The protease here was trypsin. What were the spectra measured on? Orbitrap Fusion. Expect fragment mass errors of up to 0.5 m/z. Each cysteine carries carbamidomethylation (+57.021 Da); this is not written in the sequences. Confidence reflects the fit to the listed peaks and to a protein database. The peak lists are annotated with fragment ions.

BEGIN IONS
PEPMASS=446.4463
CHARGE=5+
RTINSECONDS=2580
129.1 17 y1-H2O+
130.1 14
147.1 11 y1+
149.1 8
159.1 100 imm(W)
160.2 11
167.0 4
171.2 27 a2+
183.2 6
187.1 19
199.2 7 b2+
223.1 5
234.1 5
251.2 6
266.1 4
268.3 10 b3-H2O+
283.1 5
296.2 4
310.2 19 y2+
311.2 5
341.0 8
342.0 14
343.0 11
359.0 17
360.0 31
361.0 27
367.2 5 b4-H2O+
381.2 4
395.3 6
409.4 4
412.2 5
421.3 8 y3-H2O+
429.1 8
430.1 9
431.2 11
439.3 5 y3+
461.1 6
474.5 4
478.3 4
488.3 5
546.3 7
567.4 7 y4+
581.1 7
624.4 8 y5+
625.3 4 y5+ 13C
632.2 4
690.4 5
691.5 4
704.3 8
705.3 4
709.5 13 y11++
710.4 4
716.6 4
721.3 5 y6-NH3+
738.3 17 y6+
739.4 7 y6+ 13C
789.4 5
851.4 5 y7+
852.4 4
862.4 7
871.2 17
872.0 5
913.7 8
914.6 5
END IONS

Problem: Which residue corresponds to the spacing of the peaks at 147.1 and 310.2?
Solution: Gap: 163.1 | Match: tyrosine (Y) | Residue mass: 163.1

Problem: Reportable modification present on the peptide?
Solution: None.

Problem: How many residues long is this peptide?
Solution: 19 amino acid residues.

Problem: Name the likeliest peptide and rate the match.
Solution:
1. VVSVLTVLHQDWLNGKEYK (0.99)

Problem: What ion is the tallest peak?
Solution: m/z: 159.1 | Ion: imm(W) | Description: the immonium ion of tryptophan

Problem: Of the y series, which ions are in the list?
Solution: y1, y2, y3, y4, y5, y6, y7 and y11.